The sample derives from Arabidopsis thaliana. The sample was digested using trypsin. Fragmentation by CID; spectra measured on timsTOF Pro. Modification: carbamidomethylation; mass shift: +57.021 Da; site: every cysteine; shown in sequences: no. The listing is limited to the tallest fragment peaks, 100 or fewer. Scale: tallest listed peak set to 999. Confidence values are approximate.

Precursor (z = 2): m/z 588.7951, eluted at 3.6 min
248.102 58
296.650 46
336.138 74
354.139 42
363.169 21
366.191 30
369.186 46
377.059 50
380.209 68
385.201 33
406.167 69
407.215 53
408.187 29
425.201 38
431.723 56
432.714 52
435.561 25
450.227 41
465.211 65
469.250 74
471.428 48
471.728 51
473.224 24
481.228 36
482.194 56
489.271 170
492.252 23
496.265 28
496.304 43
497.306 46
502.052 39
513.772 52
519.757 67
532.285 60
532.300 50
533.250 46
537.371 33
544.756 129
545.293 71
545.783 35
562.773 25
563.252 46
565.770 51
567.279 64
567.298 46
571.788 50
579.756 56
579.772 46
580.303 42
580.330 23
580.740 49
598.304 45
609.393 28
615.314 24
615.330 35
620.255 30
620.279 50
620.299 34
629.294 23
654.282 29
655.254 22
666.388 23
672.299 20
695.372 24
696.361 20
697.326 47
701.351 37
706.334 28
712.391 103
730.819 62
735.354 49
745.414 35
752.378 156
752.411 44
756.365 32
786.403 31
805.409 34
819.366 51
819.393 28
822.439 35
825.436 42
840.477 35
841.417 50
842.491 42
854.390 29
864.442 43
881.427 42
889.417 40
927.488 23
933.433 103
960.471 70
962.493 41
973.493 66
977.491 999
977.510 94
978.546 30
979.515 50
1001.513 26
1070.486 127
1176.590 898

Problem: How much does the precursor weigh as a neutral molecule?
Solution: Taking the proton mass 1.00728 off the m/z and then multiplying by 2 gives 1175.576 Da.

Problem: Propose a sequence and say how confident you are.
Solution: AQPQHQENPK (confidence 95%)

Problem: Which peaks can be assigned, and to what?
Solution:
- y8, 977.49
- precursor, 1176.59
- y6, 752.38
- y9-NH3++, 544.76
- b8, 933.43
- y4-H2O, 469.25
- y8-NH3, 960.47
- y7-H2O++, 431.72
- b4-H2O, 407.22
- b7, 819.37
- y6-NH3, 735.35
- b4-NH3, 408.19
- y5, 615.31

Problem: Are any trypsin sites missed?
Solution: No missed cleavages.

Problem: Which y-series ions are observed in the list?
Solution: y5, y6 and y8.

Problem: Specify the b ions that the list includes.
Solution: b7 and b8.

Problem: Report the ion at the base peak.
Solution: The ion y8 accounts for m/z 977.491: the last 8 residues (PQHQENPK), charge 1+.